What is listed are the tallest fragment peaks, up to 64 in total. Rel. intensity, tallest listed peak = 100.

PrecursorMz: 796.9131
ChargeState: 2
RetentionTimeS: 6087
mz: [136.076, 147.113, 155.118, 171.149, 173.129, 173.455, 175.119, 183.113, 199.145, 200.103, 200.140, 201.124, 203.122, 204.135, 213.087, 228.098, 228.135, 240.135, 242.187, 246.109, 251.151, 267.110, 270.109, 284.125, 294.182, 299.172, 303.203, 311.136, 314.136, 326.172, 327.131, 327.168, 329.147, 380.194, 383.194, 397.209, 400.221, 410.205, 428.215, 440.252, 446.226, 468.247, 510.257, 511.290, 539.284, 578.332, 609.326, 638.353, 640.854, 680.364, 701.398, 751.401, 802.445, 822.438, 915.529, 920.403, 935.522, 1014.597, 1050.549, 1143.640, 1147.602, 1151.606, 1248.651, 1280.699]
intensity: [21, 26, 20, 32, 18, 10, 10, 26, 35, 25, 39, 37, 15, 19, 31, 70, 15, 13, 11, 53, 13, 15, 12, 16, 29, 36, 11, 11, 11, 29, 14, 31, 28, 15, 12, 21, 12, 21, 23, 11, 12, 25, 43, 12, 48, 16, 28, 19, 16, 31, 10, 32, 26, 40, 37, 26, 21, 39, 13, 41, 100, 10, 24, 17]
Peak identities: y1 (147.113) | y2 (294.182) | y4 (510.257) | y5 (609.326) | y6 (680.364) | y7 (751.401) | y8 (822.438) | y9 (935.522) | y10 (1050.549) | y11 (1147.602) | y12 (1248.651) | b3 (246.109) | b5 (446.226) | b3-H2O (228.098) | b4-H2O (327.168) | b5-H2O (428.215) | internal TPD (314.136) | internal PDI (326.172) | internal PDIA (397.209) | internal PDIAA (468.247) | internal PDIAAA (539.284)
Best match: SGTVTPDIAAAVSEFK [near certain]
Monoisotopic mass: 1591.8094 Da | Share of listed intensity explained: 45% | Bond coverage: 12 of 15 | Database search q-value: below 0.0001 | From protein: Large ribosomal subunit protein uL1 (rplA, Q8RHI3) | Neutral mass: 1591.812 Da

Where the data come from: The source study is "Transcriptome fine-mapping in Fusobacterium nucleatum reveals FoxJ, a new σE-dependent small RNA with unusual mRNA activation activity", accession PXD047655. The sample was taken from Fusobacterium nucleatum subsp. nucleatum ATCC 23726. Sample details: strain: ATCC 23726; material: cells; genome: NZ_CP028109.1. Peptides were generated by digestion with trypsin. How were the spectra acquired? On Orbitrap Fusion, using HCD.